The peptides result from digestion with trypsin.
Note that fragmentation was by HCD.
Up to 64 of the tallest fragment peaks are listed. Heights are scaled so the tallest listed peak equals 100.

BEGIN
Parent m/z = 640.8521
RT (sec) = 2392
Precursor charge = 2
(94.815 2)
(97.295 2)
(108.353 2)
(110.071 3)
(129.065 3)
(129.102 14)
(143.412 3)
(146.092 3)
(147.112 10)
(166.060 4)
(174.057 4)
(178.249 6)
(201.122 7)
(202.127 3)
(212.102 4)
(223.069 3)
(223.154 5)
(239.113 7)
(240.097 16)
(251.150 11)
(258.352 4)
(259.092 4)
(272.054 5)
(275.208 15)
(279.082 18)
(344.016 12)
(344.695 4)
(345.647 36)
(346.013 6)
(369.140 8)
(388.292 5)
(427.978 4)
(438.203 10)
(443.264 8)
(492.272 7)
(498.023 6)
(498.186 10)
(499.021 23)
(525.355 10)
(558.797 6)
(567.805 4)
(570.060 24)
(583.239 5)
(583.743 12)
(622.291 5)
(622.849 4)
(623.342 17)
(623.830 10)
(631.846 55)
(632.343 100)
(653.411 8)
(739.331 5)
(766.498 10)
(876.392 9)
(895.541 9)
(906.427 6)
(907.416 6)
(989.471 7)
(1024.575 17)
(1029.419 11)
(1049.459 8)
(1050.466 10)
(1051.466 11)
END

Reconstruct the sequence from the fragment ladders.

The precursor appears at m/z 640.8521 with charge 2+; its neutral mass is 1279.690 Da.

Take water plus a proton (19.018) as the start and read the y series from the C-terminus:
y1 147.112: +128.094 = K
y2 275.208: +128.096 = K
y3 388.292: +113.084 = L/I
y4 525.355: +137.063 = H
y5 653.411: +128.056 = Q
y6 766.498: +113.087 = L/I
y7 895.541: +129.043 = E
y8 1024.575: +129.034 = E
What remains between the final y ion and the whole peptide (MH+)? 256.12 = perhaps Q + Q

Reading, N- to C-terminus: [256.12 Da]EELQHLKK (unresolved stretches are given as masses). L = Leu or Ile.

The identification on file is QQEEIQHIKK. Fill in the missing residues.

256.12 = QQ (calculated 256.117)
Calculated mass 1279.688 Da; observed 1279.690 Da.

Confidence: firm
What each peak is: imm. H = 110.071 | y1-H2O = 129.102 | y1 = 147.112 | int HI-CO = 223.154 | b2-H2O = 239.113 | b2-NH3 = 240.097 | int HI = 251.150 | int EE = 259.092 | y2 = 275.208 | b3-NH3 = 369.140 | y3 = 388.292 | b7-H2O(2+) = 438.203 | b4-NH3 = 498.186 | y4 = 525.355 | b9-H2O(2+) = 558.797 | b9(2+) = 567.805 | p-H2O(2+) = 631.846 | p-NH3(2+) = 632.343 | y5 = 653.411 | b6-NH3 = 739.331 | y6 = 766.498 | b7-NH3 = 876.392 | y7 = 895.541 | b8-NH3 = 989.471 | y8 = 1024.575